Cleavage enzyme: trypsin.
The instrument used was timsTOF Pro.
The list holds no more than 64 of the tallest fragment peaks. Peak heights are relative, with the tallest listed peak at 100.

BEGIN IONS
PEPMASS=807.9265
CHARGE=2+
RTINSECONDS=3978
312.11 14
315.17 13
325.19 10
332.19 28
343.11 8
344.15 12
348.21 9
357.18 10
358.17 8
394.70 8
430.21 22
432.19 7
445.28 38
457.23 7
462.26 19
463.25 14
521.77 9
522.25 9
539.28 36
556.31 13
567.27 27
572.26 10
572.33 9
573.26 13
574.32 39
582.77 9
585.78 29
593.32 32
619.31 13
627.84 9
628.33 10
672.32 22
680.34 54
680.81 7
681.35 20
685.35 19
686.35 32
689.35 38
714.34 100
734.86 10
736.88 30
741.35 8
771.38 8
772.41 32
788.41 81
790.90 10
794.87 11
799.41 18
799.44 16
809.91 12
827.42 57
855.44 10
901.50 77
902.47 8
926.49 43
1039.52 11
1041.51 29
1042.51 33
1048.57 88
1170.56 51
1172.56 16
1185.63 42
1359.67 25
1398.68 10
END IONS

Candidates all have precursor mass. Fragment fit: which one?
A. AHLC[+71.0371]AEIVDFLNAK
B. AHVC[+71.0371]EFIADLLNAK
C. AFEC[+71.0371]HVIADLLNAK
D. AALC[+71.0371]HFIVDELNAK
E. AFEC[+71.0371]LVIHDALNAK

The answer is D, AALC[+71.0371]HFIVDELNAK. Matches among the b and y ions: 8 for A, 6 for B, 6 for C, 22 for D and 6 for E.

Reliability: 0.99
Explained peaks: b6+ = 714.34 | y9+ = 1048.57 | y7+ = 788.41 | y8+ = 901.50 | b7+ = 827.42 | y11++ = 680.34 | b10+ = 1170.56 | b8+ = 926.49 | y10+ = 1185.63 | y5+ = 574.32 | y6+ = 689.35 | y4+ = 445.28 | a5+ = 539.28 | b9+ iso1 = 1042.51 | y13++ = 772.41 | y10++ = 593.32 | y12++ = 736.88 | b9+ = 1041.51 | b10++ = 585.78 | y3+ = 332.19 | b5+ = 567.27 | y11+ = 1359.67 | y6-NH3+ = 672.32 | b4+ = 430.21 | prec-NH3++ = 799.41 | int. C[+71.0371]H = 312.11 | y5-H2O+ = 556.31 | y3-NH3+ = 315.17 | int. VDE = 344.15 | b13++ = 734.86 | int. LC[+71.0371]HF = 572.26 | y7-NH3+ = 771.38 | int. IVDE = 457.23